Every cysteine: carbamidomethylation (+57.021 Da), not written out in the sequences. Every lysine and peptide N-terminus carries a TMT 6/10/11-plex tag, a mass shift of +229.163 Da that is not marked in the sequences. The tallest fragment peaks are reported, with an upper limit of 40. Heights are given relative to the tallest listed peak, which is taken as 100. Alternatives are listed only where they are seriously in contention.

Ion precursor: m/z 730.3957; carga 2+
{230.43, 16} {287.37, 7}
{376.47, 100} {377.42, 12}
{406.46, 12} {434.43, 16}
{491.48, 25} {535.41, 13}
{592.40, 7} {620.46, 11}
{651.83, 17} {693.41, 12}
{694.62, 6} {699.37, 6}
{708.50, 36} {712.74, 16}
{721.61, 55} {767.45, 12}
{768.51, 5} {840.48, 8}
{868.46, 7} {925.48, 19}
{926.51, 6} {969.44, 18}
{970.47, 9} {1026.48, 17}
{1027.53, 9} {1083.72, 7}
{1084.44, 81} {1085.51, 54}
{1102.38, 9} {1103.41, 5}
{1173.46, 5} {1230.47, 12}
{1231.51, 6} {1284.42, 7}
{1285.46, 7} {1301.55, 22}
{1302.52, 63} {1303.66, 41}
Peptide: GFTGTFEDK
Posterior probability: 99%
PTMs: only the fixed ones
Elemental formula: C61[13C]8H104N12[15N]2O20
Precursor mass error: +0.6 ppm
Intensity explained: 65%
Cleavages seen: 8 of 8
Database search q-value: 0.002
Species: Mus musculus
Measured neutral mass: 1458.777 Da
Ions assigned: y1 (376.47); y2 (491.48); y3 (620.46); y4 (767.45); y5 (868.46); y6 (925.48); y7 (1026.48); y8 (1173.46); b1 (287.37); b2 (434.43); b3 (535.41); b4 (592.40); b5 (693.41); b6 (840.48); b7 (969.44); b8 (1084.44); a2 (406.46); parent-18(2+) (721.61); y1 13C (377.42); y4 13C (768.51); y6 13C (926.51); b7 13C (970.47); y7 13C (1027.53); b8 13C (1085.51)

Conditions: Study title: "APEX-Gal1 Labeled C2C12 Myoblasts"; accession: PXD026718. Source species: Mus musculus. Experimental condition: strain: C2C12; material: myoblast cells; treatment: APEX-galectin-1 proximity labeling; extract: streptavidin enrichment of biotinylated proteins. enzyme=trypsin. How were the spectra acquired? On Orbitrap Fusion, using CID. Fragments were measured at unit resolution, so match them within 0.5 m/z.